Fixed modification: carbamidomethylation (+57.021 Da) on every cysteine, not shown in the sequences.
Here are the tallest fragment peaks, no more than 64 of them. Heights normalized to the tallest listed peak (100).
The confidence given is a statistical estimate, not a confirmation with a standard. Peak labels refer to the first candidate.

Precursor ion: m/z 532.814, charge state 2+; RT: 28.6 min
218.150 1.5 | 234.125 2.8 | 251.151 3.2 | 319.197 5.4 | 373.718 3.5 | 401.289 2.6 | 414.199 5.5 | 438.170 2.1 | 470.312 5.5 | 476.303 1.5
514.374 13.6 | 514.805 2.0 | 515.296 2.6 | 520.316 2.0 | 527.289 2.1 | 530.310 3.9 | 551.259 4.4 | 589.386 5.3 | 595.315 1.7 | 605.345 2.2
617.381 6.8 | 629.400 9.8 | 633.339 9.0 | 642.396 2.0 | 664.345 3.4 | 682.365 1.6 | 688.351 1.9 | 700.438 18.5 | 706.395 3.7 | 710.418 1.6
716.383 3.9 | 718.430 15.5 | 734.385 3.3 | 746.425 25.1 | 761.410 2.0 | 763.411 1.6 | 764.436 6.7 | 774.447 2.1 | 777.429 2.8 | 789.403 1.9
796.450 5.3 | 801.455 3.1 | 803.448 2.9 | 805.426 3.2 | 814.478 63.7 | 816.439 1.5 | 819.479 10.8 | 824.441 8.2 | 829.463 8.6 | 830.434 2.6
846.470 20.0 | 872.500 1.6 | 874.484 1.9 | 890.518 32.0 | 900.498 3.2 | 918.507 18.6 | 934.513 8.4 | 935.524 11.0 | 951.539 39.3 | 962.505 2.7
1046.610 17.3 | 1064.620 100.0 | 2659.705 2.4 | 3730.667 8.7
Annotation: {"y3 +ILR": 401.289, "y4 +I": 514.374, "y5 +D": 629.400, "y6 +A": 700.438, "y7 +N": 814.478, "y8 +H": 951.539, "b2 +IH": 251.151, "b5 +NAD": 551.259, "b6 +I": 664.345, "b7 +I": 777.429, "b8 +L": 890.518, "y8-NH3": 934.513, "b8-H2O": 872.500, "parent": 1064.620, "internal NADI": 414.199}
First choice: IHNADIILR (50%) or IHNADIIIR (50%)
The sequence fits with Ile and with Leu.
Measured neutral mass: 1063.613 Da

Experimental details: The biological material was derived from Adineta vaga. Experimental condition: material: whole animal soluble protein extract. The proteins had been digested by trypsin. The experiment used timsTOF Pro as its mass spectrometer.